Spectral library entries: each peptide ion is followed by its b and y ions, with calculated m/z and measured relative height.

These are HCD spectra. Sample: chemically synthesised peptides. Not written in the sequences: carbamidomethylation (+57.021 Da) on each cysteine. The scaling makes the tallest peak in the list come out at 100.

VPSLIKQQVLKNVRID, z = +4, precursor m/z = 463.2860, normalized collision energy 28
197.128 2 (b2)
372.722 1 (y6^2)
403.230 2 (y3)
429.264 1 (y7^2)
447.774 1 (b8^2)
485.300 3 (y12^3)
502.298 3 (y4)
522.995 6 (y13^3)
542.827 2 (y9^2)
552.005 35 (y14^3)
584.356 100 (y15^3)
606.857 3 (y10^2)
616.341 6 (y5)
670.904 7 (y11^2)
727.446 6 (y12^2)
744.436 3 (y6)
783.988 3 (y13^2)
827.504 5 (y14^2)
857.520 2 (y7)

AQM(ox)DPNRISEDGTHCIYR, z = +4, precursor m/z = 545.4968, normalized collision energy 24
200.103 17 (b2)
374.682 2 (y5^2)
453.716 10 (y7^2)
462.165 8 (b4)
511.230 4 (y8^2)
573.274 44 (y14^3)
611.297 4 (y4)
611.616 21 (y15^3)
619.267 6 (y10^2)
660.628 100 (y16^3)
703.314 4 (y17^3)

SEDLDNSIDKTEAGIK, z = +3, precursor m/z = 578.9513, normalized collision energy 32
147.113 19 (y1)
217.082 50 (b2)
260.197 3 (y2)
317.218 9 (y3)
332.109 24 (b3)
373.724 2 (y7^2)
388.255 17 (y4)
431.237 3 (y8^2)
487.779 2 (y9^2)
517.298 7 (y5)
531.295 8 (y10^2)
588.317 29 (y11^2)
618.346 16 (y6)
645.830 52 (y12^2)
702.372 33 (y13^2)
746.441 13 (y7)
759.886 100 (y14^2)
824.407 7 (y15^2)
861.468 32 (y8)
974.552 13 (y9)
1061.584 11 (y10)
1175.627 5 (y11)
1290.654 6 (y12)